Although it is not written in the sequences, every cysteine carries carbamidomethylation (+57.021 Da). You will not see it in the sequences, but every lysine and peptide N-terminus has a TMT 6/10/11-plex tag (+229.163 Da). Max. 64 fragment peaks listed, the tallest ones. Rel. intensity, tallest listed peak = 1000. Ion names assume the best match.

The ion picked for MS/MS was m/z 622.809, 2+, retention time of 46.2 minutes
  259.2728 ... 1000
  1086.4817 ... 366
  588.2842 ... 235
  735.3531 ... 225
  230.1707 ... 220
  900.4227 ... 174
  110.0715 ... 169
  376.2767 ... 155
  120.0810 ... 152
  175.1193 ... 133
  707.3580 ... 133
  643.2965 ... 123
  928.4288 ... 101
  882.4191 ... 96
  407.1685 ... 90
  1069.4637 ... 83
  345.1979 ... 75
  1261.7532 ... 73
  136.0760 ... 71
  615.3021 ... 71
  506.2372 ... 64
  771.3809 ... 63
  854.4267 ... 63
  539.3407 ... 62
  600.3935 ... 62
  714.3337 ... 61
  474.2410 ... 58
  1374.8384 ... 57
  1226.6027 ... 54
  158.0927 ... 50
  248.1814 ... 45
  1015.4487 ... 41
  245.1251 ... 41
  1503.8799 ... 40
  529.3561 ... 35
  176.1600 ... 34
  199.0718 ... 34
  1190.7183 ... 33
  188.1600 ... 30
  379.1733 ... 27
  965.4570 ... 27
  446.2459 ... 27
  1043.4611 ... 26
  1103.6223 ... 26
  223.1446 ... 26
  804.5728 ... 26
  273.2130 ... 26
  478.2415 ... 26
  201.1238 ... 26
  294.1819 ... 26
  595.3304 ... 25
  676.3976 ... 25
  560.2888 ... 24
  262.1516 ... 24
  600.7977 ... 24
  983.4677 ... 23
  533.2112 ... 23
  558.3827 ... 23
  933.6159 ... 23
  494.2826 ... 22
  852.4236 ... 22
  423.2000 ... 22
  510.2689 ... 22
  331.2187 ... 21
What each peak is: 175.1193 y(1) +R, 262.1516 y(2) +S, 510.2689 y(4) +FT, 771.3809 y(6) +NF, 900.4227 y(7) +E, 345.1979 b(1) +D, 474.2410 b(2) +E, 588.2842 b(3) +N, 735.3531 b(4) +F, 882.4191 b(5) +F, 983.4677 b(6) +T, 158.0927 y(1)-NH3, 245.1251 y(2)-NH3, 965.4570 b(6)-H2O, 446.2459 a(2), 560.2888 a(3), 707.3580 a(4), 854.4267 a(5), 120.0810 Imm-F, 230.1707 cleaved tag
Best match: DENFFTSR, very high, 99%
Chemical formula: C52[13C]4H82N13[15N]O18; Calculated mass: 1243.6036 Da; Share of listed intensity explained: 35%; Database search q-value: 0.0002; Measured neutral mass: 1243.603 Da; Order not shown by the fragments: none

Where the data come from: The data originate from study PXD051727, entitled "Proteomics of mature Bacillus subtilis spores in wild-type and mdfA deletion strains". Derived from Bacillus subtilis PY79. Recorded for this sample: strain: PY79; material: mature spores; extract: high pH reversed-phase peptide fraction; fraction: 2. Digestion was done with trypsin. Mass spectrometer: Orbitrap Fusion.